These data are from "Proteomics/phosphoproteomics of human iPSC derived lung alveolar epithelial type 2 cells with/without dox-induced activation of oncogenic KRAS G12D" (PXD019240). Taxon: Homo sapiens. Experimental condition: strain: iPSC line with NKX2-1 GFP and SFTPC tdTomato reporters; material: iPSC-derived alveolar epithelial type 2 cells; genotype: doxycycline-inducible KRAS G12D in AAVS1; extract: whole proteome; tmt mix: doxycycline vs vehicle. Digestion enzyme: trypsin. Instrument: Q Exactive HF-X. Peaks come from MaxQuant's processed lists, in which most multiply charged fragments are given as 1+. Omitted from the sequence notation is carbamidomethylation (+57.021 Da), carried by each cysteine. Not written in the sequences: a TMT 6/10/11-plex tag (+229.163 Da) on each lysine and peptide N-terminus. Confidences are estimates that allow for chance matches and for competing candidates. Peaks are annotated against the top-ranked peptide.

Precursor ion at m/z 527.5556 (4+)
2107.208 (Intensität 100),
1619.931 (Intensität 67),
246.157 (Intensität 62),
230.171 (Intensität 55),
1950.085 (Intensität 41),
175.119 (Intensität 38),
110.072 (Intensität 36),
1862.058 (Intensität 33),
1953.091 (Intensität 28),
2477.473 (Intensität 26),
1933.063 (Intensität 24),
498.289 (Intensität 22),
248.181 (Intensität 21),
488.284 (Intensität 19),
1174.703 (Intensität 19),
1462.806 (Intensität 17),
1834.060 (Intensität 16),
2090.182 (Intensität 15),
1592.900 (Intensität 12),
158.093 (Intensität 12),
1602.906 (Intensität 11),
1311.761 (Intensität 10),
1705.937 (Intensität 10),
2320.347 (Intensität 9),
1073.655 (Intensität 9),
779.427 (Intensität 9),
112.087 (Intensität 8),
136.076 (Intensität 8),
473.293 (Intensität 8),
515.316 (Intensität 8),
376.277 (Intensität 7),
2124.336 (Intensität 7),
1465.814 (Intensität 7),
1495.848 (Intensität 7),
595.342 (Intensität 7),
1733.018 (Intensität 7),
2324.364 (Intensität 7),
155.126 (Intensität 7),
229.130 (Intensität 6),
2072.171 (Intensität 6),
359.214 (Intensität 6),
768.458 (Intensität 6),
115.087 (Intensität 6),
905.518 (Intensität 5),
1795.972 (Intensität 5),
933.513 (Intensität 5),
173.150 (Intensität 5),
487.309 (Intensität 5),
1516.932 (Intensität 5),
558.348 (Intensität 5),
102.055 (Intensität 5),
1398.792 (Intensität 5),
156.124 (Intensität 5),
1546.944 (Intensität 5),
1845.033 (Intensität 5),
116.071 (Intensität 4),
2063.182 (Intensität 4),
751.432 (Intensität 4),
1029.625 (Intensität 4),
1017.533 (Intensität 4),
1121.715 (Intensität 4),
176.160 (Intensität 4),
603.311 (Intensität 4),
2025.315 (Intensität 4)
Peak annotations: imm E at 102.055 | imm H at 110.072 | imm R-NH3 at 112.087 | y1-NH3 at 158.093 | y1 at 175.119 | y2-NH3 at 229.130 | intact tag at 230.171 | y2 at 246.157 | b1 at 359.214 | int. KD at 473.293 | y4 at 488.284 | b2-NH3 at 498.289 | b2 at 515.316 | b3-NH3 at 595.342 | y5 at 603.311 | b5-NH3 at 779.427 | a6 at 905.518 | b6 at 933.513 | b7-NH3 at 1017.533 | y7 at 1073.655 | y8 at 1174.703 | y9 at 1311.761 | y10 at 1398.792 | y11 at 1495.848 | y12 at 1592.900 | b10-NH3 at 1602.906 | b10 at 1619.931 | b11 at 1733.018 | a12 at 1834.060 | b12-NH3 at 1845.033 | b12 at 1862.058 | p at 2107.208
Shortlist: {"ERPPSHTLKDIEAR": "99%"}
Mods: only the fixed ones; Elemental formula: C86[13C]8H157N25[15N]2O27; Matched intensity: 66%; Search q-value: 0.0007; From protein: Autism susceptibility gene 2 protein (AUTS2, Q8WXX7); Organism: Homo sapiens; Residues the ladder does not order: L8-K9